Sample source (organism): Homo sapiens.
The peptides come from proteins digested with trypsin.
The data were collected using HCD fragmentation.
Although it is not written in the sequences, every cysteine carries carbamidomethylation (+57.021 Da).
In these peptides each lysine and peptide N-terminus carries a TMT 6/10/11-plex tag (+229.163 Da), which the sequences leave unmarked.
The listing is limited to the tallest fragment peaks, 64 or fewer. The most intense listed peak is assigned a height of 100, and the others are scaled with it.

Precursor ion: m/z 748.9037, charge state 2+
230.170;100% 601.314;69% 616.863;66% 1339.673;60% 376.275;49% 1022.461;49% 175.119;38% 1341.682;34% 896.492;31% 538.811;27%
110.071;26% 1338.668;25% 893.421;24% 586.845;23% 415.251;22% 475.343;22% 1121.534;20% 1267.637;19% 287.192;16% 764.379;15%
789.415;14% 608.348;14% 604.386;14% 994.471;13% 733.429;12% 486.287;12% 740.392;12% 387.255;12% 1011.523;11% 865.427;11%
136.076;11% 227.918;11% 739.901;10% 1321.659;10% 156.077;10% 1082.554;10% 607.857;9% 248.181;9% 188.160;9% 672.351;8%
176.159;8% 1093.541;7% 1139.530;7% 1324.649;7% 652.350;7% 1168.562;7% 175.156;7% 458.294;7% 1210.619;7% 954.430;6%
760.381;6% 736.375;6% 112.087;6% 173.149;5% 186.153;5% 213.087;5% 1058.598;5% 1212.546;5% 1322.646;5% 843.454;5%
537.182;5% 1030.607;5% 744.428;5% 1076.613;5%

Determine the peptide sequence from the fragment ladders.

Precursor m/z 748.9037, charge 2+, neutral mass 1495.793 Da.

y ladder, starting at 19.018 for water plus a proton, read from the C-terminus:
y1 376.275: +357.257 = K(+229.16)
y2 475.343: +99.068 = V
y3 604.386: +129.043 = E
y4 733.429: +129.043 = E
y5 896.492: +163.063 = Y
y6 1011.523: +115.031 = D
y7 1082.554: +71.031 = A
y8 1210.619: +128.065 = Q
Step from the last y ion to MH+: 286.18 = G with the terminal +229.16

From a start of one proton (1.007), the b ions read from the N-terminal end:
b1 287.192: +286.185 = G with the terminal +229.16
b2 415.251: +128.059 = Q
b3 486.287: +71.036 = A
b4 601.314: +115.027 = D
b5 764.379: +163.065 = Y
b6 893.421: +129.042 = E
b7 1022.461: +129.040 = E
b8 1121.534: +99.073 = V
From the final b ion to the full peptide (MH+, water subtracted): 357.26 = K(+229.16)

The peptide in the match is GQADYEEVK, at 1495.792 Da by calculation.

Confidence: 99%
Annotation: 136.076 -> Imm-Y; 230.170 -> cleaved tag; 287.192 -> b1; 376.275 -> y1; 387.255 -> a2; 415.251 -> b2; 458.294 -> a3; 475.343 -> y2; 486.287 -> b3; 537.182 -> internal-DYEE; 601.314 -> b4; 604.386 -> y3; 733.429 -> y4; 739.901 -> p-H2O 2+; 740.392 -> p-NH3 2+; 764.379 -> b5; 865.427 -> a6; 893.421 -> b6; 896.492 -> y5; 994.471 -> a7; 1011.523 -> y6; 1022.461 -> b7; 1082.554 -> y7; 1093.541 -> a8; 1121.534 -> b8; 1210.619 -> y8